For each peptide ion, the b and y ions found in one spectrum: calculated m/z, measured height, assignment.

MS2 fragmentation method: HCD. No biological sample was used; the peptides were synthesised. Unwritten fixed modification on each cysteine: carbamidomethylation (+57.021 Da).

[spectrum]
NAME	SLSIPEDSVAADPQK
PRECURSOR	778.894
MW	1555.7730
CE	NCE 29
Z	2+
              mass relative abundance                ion
           147.113                  1                 y1
           201.123                 17                 b2
           288.155                 29                 b3
           372.224                 17                 y3
           401.239                  2                 b4
           487.251                  6                 y4
           558.288                  3                 y5
           578.778                 39              y11++
           629.325                  8                 y6
           635.320                  4              y12++
           728.394                  2                 y7
           815.426                  4                 y8
           930.453                  5                 y9
          1059.495                  4                y10
          1156.548                100                y11
          1269.632                  2                y12
          1356.664                  4                y13

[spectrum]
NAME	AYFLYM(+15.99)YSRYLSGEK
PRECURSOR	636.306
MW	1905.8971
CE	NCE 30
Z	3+
              mass relative abundance                ion
           147.113                 14                 y1
           235.108                 46                 b2
           276.155                  2                 y2
           333.177                  6                 y3
           382.176                 16                 b3
           420.209                 12                 y4
           533.293                  2                 y5
           551.780                  5               y9++
           625.298                 15              y10++
           696.356                  2                 y6
           706.829                 76              y11++
           763.371                 61              y12++
           836.906                100              y13++
           918.437                  7              y14++
           939.489                  5                 y8
          1102.553                  5                 y9
          1249.588                  2                y10

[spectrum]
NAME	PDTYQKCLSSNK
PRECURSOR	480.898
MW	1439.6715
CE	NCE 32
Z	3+
              mass relative abundance                ion
           131.081                 11               y2++
           147.113                 71                 y1
           213.087                 44                 b2
           261.156                 12                 y2
           314.135                 31                 b3
           348.188                  6                 y3
           354.671                 10               y6++
           418.718                 16               y7++
           435.220                 52                 y4
           447.195                 16               b7++
           477.198                 15                 b4
           482.748                 18               y8++
           503.737                  7               b8++
           548.304                 42                 y5
           564.279                 26               y9++
           605.257                 15                 b5
           614.803                 49              y10++
           672.317                100              y11++
           708.334                 47                 y6
           836.429                 18                 y7